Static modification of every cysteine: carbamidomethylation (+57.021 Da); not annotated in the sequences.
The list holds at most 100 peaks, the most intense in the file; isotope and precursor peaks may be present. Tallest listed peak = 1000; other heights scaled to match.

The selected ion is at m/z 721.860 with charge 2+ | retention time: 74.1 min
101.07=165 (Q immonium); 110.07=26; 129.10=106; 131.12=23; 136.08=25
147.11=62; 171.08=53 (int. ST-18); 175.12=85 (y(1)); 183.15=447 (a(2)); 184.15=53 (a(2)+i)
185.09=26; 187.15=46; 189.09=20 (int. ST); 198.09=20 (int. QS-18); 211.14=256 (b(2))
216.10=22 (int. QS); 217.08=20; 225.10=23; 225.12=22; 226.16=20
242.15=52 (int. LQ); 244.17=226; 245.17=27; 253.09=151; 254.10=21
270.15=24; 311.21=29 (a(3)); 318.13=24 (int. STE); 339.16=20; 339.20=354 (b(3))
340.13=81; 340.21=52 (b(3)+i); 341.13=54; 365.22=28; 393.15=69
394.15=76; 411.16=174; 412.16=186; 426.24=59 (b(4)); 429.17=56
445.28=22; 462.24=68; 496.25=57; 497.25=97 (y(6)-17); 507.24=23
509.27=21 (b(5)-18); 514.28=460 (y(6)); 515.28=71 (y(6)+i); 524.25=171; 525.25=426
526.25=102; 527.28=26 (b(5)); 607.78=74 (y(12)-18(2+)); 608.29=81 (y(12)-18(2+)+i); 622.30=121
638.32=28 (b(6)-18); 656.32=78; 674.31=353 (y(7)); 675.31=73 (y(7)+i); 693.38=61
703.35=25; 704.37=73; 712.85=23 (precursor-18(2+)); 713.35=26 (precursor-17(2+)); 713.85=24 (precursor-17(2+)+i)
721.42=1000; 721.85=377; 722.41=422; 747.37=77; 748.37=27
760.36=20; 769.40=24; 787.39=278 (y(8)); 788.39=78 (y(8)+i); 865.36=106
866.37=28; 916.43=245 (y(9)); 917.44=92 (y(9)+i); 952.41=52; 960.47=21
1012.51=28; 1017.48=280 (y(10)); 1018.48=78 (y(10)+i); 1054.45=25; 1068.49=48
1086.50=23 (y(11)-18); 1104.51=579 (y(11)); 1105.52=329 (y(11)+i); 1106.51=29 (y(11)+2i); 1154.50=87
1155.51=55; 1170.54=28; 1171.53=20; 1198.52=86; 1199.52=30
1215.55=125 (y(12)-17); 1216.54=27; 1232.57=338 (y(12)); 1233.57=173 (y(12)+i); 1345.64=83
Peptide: PLQSTELCPGGGAR (confidence 99%)
Modified residues: only the fixed ones
Calculated monoisotopic mass: 1441.6984 Da
Share of listed intensity explained: 51%
Protein match: BLOC-2 complex member HPS6 (HPS6, Q86YV9)
Location: 114-127
Protein's organism: Homo sapiens
Residues whose order the peaks leave open: P1-L2, P9-A13

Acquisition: The sample under study is from Homo sapiens. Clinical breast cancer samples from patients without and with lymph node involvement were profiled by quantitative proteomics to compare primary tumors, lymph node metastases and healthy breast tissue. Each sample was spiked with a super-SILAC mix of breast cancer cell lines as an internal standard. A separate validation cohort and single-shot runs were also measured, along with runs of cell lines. Tissue lysates mixed with a heavy-labelled super-SILAC cell line mix, digested, mostly fractionated (e.g. into several fractions per sample) or run single-shot; LC-MS/MS on a Q Exactive. Recorded for this sample: strain: HMEC; material: cell line. The proteins underwent trypsin digestion. Fragmented using HCD.